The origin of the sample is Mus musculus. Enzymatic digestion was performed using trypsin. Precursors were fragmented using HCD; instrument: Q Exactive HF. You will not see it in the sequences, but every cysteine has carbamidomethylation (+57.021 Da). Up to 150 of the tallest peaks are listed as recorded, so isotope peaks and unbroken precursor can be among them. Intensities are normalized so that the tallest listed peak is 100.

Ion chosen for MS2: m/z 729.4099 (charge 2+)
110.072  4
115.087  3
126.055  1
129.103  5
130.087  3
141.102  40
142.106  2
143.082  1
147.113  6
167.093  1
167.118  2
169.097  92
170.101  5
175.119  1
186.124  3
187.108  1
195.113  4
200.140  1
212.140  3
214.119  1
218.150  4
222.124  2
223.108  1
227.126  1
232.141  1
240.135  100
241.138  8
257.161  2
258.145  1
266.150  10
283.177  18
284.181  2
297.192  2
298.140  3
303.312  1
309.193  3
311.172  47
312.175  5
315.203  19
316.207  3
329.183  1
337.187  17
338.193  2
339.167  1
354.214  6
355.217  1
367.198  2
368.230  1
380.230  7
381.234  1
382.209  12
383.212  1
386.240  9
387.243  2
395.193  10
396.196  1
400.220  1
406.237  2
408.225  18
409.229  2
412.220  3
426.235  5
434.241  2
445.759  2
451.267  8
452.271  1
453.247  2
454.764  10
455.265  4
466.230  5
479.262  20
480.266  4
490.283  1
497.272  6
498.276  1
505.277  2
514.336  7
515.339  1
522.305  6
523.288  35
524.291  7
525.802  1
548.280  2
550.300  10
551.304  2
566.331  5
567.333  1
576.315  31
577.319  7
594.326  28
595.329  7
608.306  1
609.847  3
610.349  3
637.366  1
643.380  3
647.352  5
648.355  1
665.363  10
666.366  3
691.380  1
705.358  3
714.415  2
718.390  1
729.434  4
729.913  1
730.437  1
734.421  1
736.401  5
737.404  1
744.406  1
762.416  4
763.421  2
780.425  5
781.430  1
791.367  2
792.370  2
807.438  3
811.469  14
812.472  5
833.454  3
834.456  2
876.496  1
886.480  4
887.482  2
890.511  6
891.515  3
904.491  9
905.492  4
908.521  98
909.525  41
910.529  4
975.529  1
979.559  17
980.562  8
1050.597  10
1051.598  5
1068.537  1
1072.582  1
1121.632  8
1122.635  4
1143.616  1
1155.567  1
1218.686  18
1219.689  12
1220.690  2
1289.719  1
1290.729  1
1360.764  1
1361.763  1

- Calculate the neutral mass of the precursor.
  Mass (neutral) 1456.805 Da, computed as (m/z − 1.00728) × 2.

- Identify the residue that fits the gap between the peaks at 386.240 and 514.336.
  Gap: 128.096 | Match: lysine (K) | Residue mass: 128.095

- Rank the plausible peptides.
  PAAPAAAPPAEKAPAK
Conf.: almost certain

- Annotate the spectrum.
  internal AA-CO (115.087), y1-H2O (129.103), y1-NH3 (130.087), a2 (141.102), a2 M+1 (142.106), internal AA (143.082), y1 (147.113), internal PP-CO (167.118), b2 (169.097), b2 M+1 (170.101), internal PP (195.113), y2-H2O (200.140), a3 (212.140), internal AAA (214.119), y2 (218.150), b3-H2O (222.124), b3 (240.135), b3 M+1 (241.138), internal EK (258.145), internal APP (266.150), y3-H2O (297.192), internal PAE (298.140), a4 (309.193), internal AAPA (311.172), internal AAPA M+1 (312.175), y3 (315.203), y3 M+1 (316.207), internal AEK (329.183), b4 (337.187), b4 M+1 (338.193), y4-H2O (368.230), a5 (380.230), a5 M+1 (381.234), y4 (386.240), y4 M+1 (387.243), internal PPAE (395.193), internal PPAE M+1 (396.196), internal AEKA (400.220), y8^2 (406.237), b5 (408.225), b5 M+1 (409.229), internal PAEK (426.235), y9-H2O^2 (445.759), a6 (451.267), a6 M+1 (452.271), y9^2 (454.764), y9^2 M+1 (455.265), b6 (479.262), b6 M+1 (480.266), y10^2 (490.283), internal PAEKA (497.272), internal PAEKA M+1 (498.276), internal PAAAPP (505.277), y5 (514.336), y5 M+1 (515.339), a7 (522.305), internal PPAEK (523.288), internal PPAEK M+1 (524.291), y11^2 (525.802), b7 (550.300), b7 M+1 (551.304), internal PPAEKA (594.326), internal PPAEKA M+1 (595.329), y13^2 (609.847), y13^2 M+1 (610.349), y6 (643.380), b8 (647.352), b8 M+1 (648.355), y7 (714.415), b9 (744.406), y8 (811.469), y8 M+1 (812.472), y9-H2O (890.511), y9-H2O M+1 (891.515), y9 (908.521), y9 M+1 (909.525), y9 M+2 (910.529), y10 (979.559), y10 M+1 (980.562), y11 (1050.597), y11 M+1 (1051.598), b12 (1072.582), y12 (1121.632), y12 M+1 (1122.635), b13 (1143.616), y13 (1218.686), y13 M+1 (1219.689), y13 M+2 (1220.690), y14 (1289.719), y14 M+1 (1290.729), y15 (1360.764), y15 M+1 (1361.763)

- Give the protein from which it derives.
  Histone H1.2 (H1-2, P15864), residues 6 to 21.

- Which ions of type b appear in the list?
  b2, b3, b4, b5, b6, b7, b8, b9, b12 and b13.

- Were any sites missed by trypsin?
  Yes, 1; the enzyme did not cut after K12.

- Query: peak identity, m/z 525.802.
  Ion y11^2 is the peak at m/z 525.802: the last 11 residues (AAPPAEKAPAK), charge 2+.